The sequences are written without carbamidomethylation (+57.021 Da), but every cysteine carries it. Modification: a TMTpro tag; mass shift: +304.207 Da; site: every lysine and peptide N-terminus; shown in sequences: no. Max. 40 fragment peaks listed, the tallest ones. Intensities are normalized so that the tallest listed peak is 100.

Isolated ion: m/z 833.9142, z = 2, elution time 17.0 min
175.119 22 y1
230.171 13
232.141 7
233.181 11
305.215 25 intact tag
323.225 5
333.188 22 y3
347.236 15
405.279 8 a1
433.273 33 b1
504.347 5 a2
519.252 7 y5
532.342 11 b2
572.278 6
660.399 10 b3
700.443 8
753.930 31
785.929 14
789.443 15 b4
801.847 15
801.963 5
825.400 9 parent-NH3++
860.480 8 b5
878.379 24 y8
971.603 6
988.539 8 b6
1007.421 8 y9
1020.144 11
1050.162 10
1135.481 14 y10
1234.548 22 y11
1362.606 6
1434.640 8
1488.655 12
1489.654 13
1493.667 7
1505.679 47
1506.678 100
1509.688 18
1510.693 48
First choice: QVQEAQCGEGTR (99%)
Mods: only the fixed ones | Formula: C60[13C]7H112N20[15N]2O25S | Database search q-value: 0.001 | Protein's organism: Homo sapiens | Measured neutral mass: 1665.814 Da

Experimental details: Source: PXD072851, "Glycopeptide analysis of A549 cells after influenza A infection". Cells lysed in strong lysis buffer, trypsin digestion, TMT labelling, glycopeptide enrichment with phenylboronic acid beads (glyco proteome), off-line pre-fractionation, nano-LC-MS/MS on Orbitrap (Q Exactive Plus / Exploris 480). Conditions of this sample: organism: Homo sapiens; influenza A virus; strain: A549; material: cells; fraction: F13. Peptides were produced with trypsin as the protease. These are HCD spectra.